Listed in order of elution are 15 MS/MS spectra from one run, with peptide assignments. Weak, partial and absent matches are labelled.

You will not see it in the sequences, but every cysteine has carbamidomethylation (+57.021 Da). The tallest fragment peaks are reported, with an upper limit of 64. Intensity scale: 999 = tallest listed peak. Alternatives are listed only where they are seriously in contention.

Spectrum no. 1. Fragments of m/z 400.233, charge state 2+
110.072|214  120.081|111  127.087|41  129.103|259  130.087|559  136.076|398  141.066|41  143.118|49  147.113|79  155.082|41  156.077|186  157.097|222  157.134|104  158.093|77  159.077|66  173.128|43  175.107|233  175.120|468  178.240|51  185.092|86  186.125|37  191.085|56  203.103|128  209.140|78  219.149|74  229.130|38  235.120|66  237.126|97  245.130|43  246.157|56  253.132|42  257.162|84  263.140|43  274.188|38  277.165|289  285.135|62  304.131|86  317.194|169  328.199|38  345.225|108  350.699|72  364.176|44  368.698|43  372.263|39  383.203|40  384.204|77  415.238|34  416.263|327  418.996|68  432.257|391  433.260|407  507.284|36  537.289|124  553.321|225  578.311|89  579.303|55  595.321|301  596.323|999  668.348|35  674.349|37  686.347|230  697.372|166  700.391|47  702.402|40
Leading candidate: VFHVAAR (0.99)
Identified fragments:
mz,ion
175.120,y1+
246.157,y2+
317.194,y3+
416.263,y4+
553.321,y5+
277.165,y5++
700.391,y6+
350.699,y6++
384.204,b3+
158.093,y1-NH3+
219.149,a2+
110.072,imm. H
120.081,imm. F

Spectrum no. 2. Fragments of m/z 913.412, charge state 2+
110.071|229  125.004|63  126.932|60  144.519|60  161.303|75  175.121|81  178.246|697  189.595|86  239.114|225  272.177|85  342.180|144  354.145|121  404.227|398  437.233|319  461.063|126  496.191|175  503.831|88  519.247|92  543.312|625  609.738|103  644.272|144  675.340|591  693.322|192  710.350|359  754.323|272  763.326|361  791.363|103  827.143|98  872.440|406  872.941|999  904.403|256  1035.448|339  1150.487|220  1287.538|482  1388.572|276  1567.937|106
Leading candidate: WIHTHDNMDGVDQTR picked at isotope +1 (0.99)
Identified fragments:
mz,ion
175.121,y1+
404.227,y3+
519.247,y4+
1287.538,y11+
644.272,y11++
1388.572,y12+
763.326,y13++
437.233,b3+
675.340,b5+
904.403,b7+
1035.448,b8+
1150.487,b9+
754.323,y13-H2O++
272.177,a2+
239.114,internal-HT
110.071,imm. H

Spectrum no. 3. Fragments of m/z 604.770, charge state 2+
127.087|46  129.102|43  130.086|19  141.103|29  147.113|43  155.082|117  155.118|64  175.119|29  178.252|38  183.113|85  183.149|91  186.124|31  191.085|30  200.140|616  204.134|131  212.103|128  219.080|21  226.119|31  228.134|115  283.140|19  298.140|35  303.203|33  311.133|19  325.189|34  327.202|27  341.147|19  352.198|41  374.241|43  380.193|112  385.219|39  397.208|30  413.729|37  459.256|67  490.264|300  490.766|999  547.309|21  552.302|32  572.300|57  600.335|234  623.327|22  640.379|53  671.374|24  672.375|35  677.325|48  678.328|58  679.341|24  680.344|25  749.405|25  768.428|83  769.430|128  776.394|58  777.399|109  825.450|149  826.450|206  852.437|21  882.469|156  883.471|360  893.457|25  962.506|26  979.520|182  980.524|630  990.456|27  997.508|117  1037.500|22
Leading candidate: unassigned

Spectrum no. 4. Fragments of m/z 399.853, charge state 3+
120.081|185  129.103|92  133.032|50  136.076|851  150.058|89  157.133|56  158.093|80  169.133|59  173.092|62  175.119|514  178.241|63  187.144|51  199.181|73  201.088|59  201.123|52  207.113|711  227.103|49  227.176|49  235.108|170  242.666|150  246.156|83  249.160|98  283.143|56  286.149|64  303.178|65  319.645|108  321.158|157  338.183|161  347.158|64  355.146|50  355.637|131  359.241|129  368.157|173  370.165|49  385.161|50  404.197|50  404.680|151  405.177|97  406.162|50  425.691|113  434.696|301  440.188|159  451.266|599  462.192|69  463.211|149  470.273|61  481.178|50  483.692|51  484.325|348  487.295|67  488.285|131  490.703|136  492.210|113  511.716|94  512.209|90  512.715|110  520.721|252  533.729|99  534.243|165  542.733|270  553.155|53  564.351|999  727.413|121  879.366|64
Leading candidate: ITDEALEAAAR plus a calcium ion in place of two protons (+37.947 Da), site not determined (0.90)
Identified fragments:
mz,ion
175.119,y1+
246.156,y2+
434.696,y8++
492.210,y9++
542.733,y10++
158.093,y1-NH3+
425.691,y8-H2O++
483.692,y9-NH3++
533.729,y10-H2O++
187.144,a2+

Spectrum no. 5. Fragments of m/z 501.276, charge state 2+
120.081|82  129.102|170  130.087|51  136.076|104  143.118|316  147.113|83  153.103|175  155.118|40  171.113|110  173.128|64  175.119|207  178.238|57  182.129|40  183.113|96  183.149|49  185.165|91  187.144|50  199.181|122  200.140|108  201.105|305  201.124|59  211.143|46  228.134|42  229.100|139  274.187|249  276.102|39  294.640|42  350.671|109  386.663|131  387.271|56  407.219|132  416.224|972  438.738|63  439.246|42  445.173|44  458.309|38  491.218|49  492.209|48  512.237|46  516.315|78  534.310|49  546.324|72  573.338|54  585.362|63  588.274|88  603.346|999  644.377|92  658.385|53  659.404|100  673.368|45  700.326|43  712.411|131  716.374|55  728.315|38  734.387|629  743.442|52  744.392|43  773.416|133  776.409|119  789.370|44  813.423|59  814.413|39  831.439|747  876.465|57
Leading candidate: AVPMSEIVR (0.99)
Identified fragments:
mz,ion
175.119,y1+
274.187,y2+
387.271,y3+
516.315,y4+
603.346,y5+
734.387,y6+
831.439,y7+
416.224,y7++
171.113,b2+
716.374,y6-H2O+
813.423,y7-H2O+
814.413,y7-NH3+
407.219,y7-H2O++
153.103,b2-H2O+
143.118,a2+
201.105,internal-PM-CO
229.100,internal-PM
445.173,internal-PMSE

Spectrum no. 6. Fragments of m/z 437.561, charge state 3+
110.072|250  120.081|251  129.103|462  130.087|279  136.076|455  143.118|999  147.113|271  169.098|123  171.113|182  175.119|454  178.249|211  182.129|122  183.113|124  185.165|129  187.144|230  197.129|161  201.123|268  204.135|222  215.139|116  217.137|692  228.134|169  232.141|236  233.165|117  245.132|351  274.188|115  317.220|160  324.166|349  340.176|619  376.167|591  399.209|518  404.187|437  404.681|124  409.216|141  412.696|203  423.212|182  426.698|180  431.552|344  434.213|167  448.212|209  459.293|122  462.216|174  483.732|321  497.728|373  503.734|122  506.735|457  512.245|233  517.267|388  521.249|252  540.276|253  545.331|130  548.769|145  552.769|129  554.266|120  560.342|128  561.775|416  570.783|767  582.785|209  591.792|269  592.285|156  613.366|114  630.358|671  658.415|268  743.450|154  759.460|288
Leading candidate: GLVQISDTAALGK + a calcium ion in place of two protons (+37.947 Da) (site open) (0.90)
Identified fragments:
mz,ion
147.113,y1+
204.135,y2+
317.220,y3+
459.293,y5+
560.342,y6+
521.249,y10++
570.783,y11++
171.113,b2+
129.103,y1-H2O+
130.087,y1-NH3+
448.212,y9-H2O++
512.245,y10-H2O++
561.775,y11-H2O++
143.118,a2+
431.552,p-H2O+++

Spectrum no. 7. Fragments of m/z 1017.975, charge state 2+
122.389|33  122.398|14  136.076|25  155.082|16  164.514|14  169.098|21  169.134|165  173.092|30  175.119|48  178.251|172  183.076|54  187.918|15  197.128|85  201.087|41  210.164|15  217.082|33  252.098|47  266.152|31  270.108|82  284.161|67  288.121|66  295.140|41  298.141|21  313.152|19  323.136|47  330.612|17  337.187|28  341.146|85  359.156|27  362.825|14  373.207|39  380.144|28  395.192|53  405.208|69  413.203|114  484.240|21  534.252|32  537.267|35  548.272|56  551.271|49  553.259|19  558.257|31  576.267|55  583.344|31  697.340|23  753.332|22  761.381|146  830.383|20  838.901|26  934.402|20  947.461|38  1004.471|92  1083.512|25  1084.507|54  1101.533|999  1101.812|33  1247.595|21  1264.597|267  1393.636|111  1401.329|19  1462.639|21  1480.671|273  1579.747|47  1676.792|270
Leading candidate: EASAPVSEYPGWGK[+42.0106]ETER (0.90)
Identified fragments:
mz,ion
175.119,y1+
405.208,y3+
534.252,y4+
761.381,y6+
947.461,y7+
1004.471,y8+
1101.533,y9+
551.271,y9++
1264.597,y10+
1393.636,y11+
1480.671,y12+
1579.747,y13+
1676.792,y14+
838.901,y14++
201.087,b2+
288.121,b3+
359.156,b4+
1083.512,y9-H2O+
1084.507,y9-NH3+
830.383,y14-NH3++
183.076,b2-H2O+
270.108,b3-H2O+
341.146,b4-H2O+
537.267,b6-H2O+
753.332,b8-H2O+
173.092,a2+
155.082,internal-PG
169.098,internal-AP
169.134,internal-PV-CO
197.128,internal-PV
217.082,internal-SE
266.152,internal-PVS-H2O
284.161,internal-PVS
380.144,internal-SEY
413.203,internal-PVSE
576.267,internal-PVSEY
136.076,imm. Y

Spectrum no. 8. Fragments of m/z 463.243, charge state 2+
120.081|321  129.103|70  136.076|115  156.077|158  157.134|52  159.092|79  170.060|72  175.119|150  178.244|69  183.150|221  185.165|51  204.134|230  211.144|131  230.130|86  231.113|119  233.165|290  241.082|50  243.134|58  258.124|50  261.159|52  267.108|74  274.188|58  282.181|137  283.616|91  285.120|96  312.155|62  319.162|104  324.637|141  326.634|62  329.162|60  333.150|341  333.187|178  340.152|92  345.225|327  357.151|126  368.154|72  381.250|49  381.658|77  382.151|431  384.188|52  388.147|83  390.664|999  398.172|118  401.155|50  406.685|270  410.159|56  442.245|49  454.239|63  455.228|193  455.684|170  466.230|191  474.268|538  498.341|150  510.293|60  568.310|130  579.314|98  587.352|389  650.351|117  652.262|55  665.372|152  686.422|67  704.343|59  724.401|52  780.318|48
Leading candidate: QFALFDGK (0.90)
Identified fragments:
mz,ion
204.134,y2+
319.162,y3+
466.230,y4+
579.314,y5+
650.351,y6+
129.103,y1-H2O+
258.124,b2-H2O+
329.162,b3-H2O+
442.245,b4-H2O+
704.343,b6-H2O+
454.239,p-H2O++
120.081,imm. F

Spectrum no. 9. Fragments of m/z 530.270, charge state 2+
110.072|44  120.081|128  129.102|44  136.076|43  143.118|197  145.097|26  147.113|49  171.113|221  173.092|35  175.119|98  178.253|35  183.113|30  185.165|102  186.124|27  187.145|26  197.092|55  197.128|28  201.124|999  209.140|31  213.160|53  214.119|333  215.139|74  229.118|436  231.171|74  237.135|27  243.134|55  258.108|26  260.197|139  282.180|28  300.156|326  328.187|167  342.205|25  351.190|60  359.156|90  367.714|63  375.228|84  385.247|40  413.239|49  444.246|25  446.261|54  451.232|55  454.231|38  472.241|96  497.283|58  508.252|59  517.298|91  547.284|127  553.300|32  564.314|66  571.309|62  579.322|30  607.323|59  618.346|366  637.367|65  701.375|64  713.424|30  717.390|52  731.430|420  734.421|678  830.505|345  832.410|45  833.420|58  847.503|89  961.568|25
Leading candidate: DLEHIFER picked at isotope +1 (0.98)
Identified fragments:
mz,ion
175.119,y1+
451.232,y3+
564.314,y4+
701.375,y5+
351.190,y5++
229.118,b2+
547.284,y4-NH3+
201.124,a2+
110.072,imm. H
120.081,imm. F

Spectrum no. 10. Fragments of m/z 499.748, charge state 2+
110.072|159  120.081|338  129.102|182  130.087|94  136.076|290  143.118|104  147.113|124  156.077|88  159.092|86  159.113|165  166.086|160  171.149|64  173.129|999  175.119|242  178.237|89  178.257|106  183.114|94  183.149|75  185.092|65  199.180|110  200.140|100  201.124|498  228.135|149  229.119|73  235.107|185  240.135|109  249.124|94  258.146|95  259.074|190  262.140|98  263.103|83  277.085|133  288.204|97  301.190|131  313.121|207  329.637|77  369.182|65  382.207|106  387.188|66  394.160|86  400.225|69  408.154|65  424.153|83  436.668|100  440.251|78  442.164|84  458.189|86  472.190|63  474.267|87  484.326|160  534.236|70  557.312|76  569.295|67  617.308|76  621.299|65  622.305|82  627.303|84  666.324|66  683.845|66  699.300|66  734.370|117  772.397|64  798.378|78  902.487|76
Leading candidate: TVVTGVEM[+15.9949]F (0.99)
Identified fragments:
mz,ion
166.086,y1+
313.121,y2+
442.164,y3+
699.300,y6+
201.124,b2+
249.124,y2-CH4SO+
424.153,y3-H2O+
734.370,y7-CH4SO+
183.114,b2-H2O+
440.251,b5-H2O+
173.129,a2+
240.135,internal-VTG-H2O
258.146,internal-VTG
387.188,internal-TGVE
120.081,imm. F

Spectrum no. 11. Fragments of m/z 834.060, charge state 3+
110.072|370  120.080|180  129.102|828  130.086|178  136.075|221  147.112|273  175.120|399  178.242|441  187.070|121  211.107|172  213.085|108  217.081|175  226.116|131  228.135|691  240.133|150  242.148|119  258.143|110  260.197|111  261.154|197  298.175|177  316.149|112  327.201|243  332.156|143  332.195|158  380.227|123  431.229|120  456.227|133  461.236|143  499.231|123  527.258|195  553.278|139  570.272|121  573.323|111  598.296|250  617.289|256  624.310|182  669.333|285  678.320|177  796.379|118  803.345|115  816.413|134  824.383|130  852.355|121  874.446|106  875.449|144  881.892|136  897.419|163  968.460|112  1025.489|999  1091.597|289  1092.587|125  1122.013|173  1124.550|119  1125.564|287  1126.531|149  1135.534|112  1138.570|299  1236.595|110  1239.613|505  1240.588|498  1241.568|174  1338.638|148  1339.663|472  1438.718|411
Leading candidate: KESTQEEFFHTFNHLYEANK picked at isotope +1 (0.99)
Identified fragments:
mz,ion
147.112,y1+
261.154,y2+
332.195,y3+
461.236,y4+
624.310,y5+
874.446,y7+
1135.534,y9+
1236.595,y10+
258.143,b2+
881.892,b14++
129.102,y1-H2O+
130.086,y1-NH3+
678.320,y11-H2O++
240.133,b2-H2O+
110.072,imm. H
120.080,imm. F
136.075,imm. Y
875.449,y7+ iso1

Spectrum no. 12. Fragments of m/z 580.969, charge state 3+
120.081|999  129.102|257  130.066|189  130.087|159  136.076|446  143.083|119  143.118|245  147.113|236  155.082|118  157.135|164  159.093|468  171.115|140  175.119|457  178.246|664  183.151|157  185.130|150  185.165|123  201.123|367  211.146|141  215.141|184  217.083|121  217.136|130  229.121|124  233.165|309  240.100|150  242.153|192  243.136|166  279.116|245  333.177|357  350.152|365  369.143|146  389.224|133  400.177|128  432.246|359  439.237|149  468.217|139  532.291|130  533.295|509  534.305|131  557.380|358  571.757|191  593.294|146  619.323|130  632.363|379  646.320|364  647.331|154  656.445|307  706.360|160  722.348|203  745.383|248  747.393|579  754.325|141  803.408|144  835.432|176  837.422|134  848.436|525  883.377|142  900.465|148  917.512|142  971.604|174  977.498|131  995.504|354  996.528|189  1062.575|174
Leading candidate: FLQQEVFTDVTVGEK picked at isotope +1 (0.99)
Identified fragments:
mz,ion
147.113,y1+
333.177,y3+
432.246,y4+
533.295,y5+
632.363,y6+
747.393,y7+
848.436,y8+
995.504,y9+
646.320,b5+
745.383,b6+
129.102,y1-H2O+
130.087,y1-NH3+
130.066,y2-NH3++
977.498,y9-H2O+
233.165,a2+
120.081,imm. F

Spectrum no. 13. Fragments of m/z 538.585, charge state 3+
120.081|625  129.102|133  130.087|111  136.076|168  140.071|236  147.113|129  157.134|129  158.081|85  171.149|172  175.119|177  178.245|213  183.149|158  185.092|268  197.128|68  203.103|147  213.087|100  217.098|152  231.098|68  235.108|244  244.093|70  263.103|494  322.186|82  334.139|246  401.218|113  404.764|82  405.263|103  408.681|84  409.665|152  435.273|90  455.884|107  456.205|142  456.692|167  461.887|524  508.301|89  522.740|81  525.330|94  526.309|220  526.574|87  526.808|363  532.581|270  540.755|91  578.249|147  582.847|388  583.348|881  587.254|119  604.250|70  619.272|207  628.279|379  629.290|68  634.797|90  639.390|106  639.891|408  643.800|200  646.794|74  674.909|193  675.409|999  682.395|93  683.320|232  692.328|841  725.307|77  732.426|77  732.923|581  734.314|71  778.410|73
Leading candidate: ETPIELDFNQIEK plus a calcium ion in place of two protons (+37.947 Da), site not determined (0.90)
Identified fragments:
mz,ion
147.113,y1+
778.410,y6+
522.740,y8++
587.254,y9++
643.800,y10++
692.328,y11++
461.887,y11+++
231.098,b2+
129.102,y1-H2O+
130.087,y1-NH3+
578.249,y9-H2O++
634.797,y10-H2O++
683.320,y11-H2O++
213.087,b2-H2O+
203.103,a2+
532.581,p-H2O+++
120.081,imm. F

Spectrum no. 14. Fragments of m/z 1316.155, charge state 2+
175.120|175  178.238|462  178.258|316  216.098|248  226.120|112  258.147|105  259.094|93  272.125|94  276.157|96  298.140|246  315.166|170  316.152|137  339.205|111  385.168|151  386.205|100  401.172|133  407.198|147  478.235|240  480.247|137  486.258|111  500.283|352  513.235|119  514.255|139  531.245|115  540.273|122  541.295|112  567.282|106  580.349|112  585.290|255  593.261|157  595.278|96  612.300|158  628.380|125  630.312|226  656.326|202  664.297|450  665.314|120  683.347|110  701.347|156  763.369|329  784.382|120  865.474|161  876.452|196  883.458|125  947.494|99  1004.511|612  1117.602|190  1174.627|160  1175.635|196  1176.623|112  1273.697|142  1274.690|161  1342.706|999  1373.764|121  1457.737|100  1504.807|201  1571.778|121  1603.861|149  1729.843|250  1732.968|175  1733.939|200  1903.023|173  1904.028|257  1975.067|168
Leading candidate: DSISQVASISANDPQIGALVADAMEK picked at isotope +1 (0.99)
Identified fragments:
mz,ion
276.157,y2+
407.198,y3+
478.235,y4+
593.261,y5+
664.297,y6+
763.369,y7+
876.452,y8+
947.494,y9+
1004.511,y10+
1117.602,y11+
1342.706,y13+
1457.737,y14+
1571.778,y15+
1729.843,y17+
316.152,b3+
531.245,b5+
630.312,b6+
701.347,b7+
258.147,y2-H2O+
298.140,b3-H2O+
385.168,b4-H2O+
513.235,b5-H2O+
612.300,b6-H2O+
683.347,b7-H2O+
883.458,b9-H2O+
216.098,internal-SQ
226.120,internal-PQ
315.166,internal-SQV
339.205,internal-PQI
386.205,internal-SQVA
580.349,internal-PQIGAL

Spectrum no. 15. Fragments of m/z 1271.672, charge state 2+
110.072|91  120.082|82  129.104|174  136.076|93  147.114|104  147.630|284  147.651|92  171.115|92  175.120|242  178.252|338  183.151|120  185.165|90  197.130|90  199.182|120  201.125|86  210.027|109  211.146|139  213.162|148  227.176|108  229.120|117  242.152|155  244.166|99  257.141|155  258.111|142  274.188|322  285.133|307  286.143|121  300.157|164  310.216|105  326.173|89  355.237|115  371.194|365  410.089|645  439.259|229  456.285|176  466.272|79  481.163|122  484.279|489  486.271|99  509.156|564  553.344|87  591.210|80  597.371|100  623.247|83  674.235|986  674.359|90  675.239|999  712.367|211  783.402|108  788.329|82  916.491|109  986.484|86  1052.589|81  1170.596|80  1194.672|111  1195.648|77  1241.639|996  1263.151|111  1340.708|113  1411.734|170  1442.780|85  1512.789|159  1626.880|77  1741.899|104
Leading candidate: ILQEFGLDLTAVPGTAGPYLFYR picked at isotope +1 (0.90)
Identified fragments:
mz,ion
175.120,y1+
1241.639,y11+
1340.708,y12+
1411.734,y13+
1512.789,y14+
227.176,b2+
355.237,b3+
484.279,b4+
1626.880,b16+
466.272,b4-H2O+
199.182,a2+
456.285,a4+
286.143,internal-GLD
371.194,internal-LQE
120.082,imm. F
136.076,imm. Y

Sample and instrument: Sample source (organism): Moorella thermoacetica ATCC 39073. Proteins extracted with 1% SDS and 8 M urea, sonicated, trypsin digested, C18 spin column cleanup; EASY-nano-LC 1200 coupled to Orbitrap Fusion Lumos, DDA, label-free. Experimental condition: strain: ATCC 39073. Cleavage enzyme: trypsin. Setup: Orbitrap Fusion Lumos, HCD.